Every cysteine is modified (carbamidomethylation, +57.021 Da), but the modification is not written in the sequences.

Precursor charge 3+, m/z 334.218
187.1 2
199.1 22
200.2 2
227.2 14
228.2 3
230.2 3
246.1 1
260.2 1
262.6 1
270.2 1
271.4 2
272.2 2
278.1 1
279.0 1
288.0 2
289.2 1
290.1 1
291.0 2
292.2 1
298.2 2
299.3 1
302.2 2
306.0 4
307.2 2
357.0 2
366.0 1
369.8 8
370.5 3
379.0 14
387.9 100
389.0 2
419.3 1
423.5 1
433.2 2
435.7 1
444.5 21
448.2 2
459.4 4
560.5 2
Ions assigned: 199.1 (a2), 227.2 (b2), 230.2 (y4^2+), 379.0 (y7-H2O^2+), 387.9 (y7^2+), 444.5 (y8^2+), 459.4 (y4)
Plausible peptides:
#1 LLLTTP[+15.9949]AKK: 50%
Observed mass: 999.632 Da

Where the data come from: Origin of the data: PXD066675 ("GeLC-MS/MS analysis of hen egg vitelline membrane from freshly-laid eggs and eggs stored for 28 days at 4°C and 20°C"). The origin of the sample is Gallus gallus. The sample: strain: Lohmann Tradition laying hens; material: egg vitelline membrane; time: 28 days storage; treatment: storage at 20 °C. Peptides were produced with trypsin as the protease. Data acquired on LTQ Orbitrap Velos. Expect fragment mass errors of up to 0.5 m/z.